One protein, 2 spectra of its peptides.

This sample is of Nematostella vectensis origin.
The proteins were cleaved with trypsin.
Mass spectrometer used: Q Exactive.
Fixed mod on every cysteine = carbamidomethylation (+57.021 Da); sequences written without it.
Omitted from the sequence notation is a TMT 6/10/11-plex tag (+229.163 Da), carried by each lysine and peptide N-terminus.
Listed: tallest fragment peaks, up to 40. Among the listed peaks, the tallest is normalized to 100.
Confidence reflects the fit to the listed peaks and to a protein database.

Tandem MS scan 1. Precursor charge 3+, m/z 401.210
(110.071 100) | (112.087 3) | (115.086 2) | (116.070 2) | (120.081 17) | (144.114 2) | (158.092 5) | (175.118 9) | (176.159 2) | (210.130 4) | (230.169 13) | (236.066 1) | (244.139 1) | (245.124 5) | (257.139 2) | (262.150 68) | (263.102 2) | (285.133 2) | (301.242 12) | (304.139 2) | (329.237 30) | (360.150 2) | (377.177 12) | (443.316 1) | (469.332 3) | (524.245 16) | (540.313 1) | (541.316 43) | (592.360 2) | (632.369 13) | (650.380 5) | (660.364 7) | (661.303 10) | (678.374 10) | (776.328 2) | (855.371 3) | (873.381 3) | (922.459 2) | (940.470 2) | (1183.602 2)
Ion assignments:
175.118  y1 +R
262.150  y2 +S
377.177  y3 +D
524.245  y4 +F
661.303  y5 +H
776.328  y6 +D
873.381  y7 +P
329.237  b1 +V
541.316  b3 +PD
678.374  b4 +H
940.470  b6 +FD
158.092  y1-NH3
244.139  y2-H2O
245.124  y2-NH3
360.150  y3-NH3
855.371  y7-H2O
660.364  b4-H2O
922.459  b6-H2O
301.242  a1
650.380  a4
257.139  int(HF-CO)
263.102  int(FD)
285.133  int(HF)
110.071  imm H
112.087  imm R-NH3
120.081  imm F
230.169  intact tag
ID: VPDHFDSR (0.99)

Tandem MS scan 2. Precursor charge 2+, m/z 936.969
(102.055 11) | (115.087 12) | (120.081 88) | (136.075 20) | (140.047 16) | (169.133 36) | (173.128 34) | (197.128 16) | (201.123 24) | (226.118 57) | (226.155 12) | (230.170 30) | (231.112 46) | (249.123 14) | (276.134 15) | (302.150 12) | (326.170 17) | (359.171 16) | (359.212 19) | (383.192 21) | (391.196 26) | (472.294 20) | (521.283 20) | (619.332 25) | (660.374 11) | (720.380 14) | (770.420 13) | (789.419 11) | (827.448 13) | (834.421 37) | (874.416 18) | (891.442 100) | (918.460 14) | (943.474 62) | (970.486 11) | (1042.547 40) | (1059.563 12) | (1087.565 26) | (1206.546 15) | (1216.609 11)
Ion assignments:
359.212  b1 +E
472.294  b2 +I
619.332  b3 +M[Oxidation]
720.380  b4 +T
834.421  b5 +N
891.442  b6 +G
1087.565  b8 +PV
1216.609  b9 +E
770.420  b5-CH4SO
827.448  b6-CH4SO
874.416  b6-NH3
970.486  b7-H2O
1059.563  a8
276.134  int(GAF)
326.170  int(PVE)
383.192  int(GPVE)
102.055  imm E
120.081  imm F
136.075  imm Y
230.170  intact tag
ID: EIM[Oxidation]TNGPVEGAFTVY (0.99)

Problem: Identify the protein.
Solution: Peptidase C1A papain C-terminal domain-containing protein (NEMVEDRAFT_v1g191860, A7SNX0).

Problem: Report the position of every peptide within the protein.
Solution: VPDHFDSR (4-11), EIMTNGPVEGAFTVY (165-179).

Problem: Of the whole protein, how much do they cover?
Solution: The peptides include 23 of the 259 residues of the protein (9%).